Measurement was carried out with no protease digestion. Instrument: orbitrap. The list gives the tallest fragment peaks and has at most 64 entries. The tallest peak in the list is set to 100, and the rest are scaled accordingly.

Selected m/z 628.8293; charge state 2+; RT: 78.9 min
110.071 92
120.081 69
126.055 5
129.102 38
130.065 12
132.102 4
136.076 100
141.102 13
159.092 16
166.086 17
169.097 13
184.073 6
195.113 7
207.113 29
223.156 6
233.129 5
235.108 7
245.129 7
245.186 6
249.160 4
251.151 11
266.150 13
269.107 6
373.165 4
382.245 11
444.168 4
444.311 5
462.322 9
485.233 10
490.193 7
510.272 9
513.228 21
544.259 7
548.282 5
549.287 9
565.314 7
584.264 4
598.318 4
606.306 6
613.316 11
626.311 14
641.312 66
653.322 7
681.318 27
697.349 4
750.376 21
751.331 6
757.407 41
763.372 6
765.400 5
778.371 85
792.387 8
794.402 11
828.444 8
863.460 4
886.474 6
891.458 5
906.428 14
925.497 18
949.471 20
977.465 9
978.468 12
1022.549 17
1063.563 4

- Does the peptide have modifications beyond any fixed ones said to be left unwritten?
  No, none to report.

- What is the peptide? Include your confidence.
  AYPPAPFMHIL, probability 99%

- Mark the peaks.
  Y immonium = 136.076; H immonium = 110.071; F immonium = 120.081; int PPAPFM = 641.312; y6 = 757.407; a2 = 207.113; int PAPFMH = 681.318; int PFMH = 513.228; y8 = 925.497; y9 = 1022.549; int PFMHI = 626.311; int PPA = 266.150; y3 = 382.245; int PPAPF = 510.272; y7 = 828.444; b2 = 235.108; int PAPFM = 544.259; y2 = 245.186; y1 = 132.102

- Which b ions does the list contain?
  b2.

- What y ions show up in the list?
  y1, y2, y3, y6, y7, y8 and y9.

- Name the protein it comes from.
  Ubiquitin-associated protein 2-like (UBAP2L, Q14157), residues 1026 to 1036.